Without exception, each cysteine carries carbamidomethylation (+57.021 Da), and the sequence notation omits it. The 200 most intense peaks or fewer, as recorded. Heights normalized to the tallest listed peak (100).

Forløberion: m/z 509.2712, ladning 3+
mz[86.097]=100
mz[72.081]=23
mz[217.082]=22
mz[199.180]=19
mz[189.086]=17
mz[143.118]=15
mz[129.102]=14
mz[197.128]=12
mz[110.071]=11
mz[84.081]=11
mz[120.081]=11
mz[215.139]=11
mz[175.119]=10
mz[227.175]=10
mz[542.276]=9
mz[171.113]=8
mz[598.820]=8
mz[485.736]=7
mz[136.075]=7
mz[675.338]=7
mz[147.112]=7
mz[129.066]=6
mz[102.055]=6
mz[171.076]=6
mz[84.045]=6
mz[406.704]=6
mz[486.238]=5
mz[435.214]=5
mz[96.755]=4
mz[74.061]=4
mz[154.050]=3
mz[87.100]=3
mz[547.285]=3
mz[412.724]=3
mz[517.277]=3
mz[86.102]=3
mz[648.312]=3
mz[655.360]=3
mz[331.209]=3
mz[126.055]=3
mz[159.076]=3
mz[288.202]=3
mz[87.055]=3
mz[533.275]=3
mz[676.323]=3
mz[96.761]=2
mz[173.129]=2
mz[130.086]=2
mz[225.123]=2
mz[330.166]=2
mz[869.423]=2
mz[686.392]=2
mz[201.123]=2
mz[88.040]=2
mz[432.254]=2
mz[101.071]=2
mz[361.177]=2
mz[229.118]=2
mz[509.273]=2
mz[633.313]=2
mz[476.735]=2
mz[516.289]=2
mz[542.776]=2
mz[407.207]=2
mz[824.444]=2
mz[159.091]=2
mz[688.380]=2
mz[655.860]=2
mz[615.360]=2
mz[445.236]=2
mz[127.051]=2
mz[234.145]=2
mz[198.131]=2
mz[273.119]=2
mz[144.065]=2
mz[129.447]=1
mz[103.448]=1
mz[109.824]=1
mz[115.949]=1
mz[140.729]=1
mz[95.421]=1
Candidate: SELLLTGHQDGSIR, 0.99
Modifications: none | Error: +1.4 ppm | Intensity explained: 64% | Source protein: Lethal giant larvae homologue 2 domain-containing protein (TRIADDRAFT_31093, B3S8G3) | Position in protein: 396-409 | Neutral mass: 1524.792 Da | Residues the ladder does not order: S1-E2, G11-S12
Ion assignments: y1+ = 175.119, y2+ = 288.202, y4+ = 432.254, y5+ = 547.285, y6+ = 675.338, y7++ = 406.704, y8+ = 869.423, y8++ = 435.214, y9++ = 485.736, y10++ = 542.276, y11++ = 598.820, y12++ = 655.360, b2+ = 217.082, b3+ = 330.166, y9-H2O++ = 476.735, y10-H2O++ = 533.275, a2+ = 189.086, internal-TG = 159.076, internal-SI-CO = 173.129, internal-LT-H2O = 197.128, internal-LL-CO = 199.180, internal-SI = 201.123, internal-LT = 215.139, internal-LL = 227.175, immonium T = 74.061, immonium E-H2O = 84.045, immonium L/I = 86.097, immonium D = 88.040, immonium Q = 101.071, immonium E = 102.055, immonium H = 110.071, immonium L/I M+1 = 87.100, internal-LT-H2O M+1 = 198.131, y7++ M+1 = 407.207, y9++ M+1 = 486.238, y10++ M+1 = 542.776, y12++ M+1 = 655.860

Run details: This one is from Trichoplax sp. H2. enzyme=trypsin. Acquisition: HCD on Q Exactive.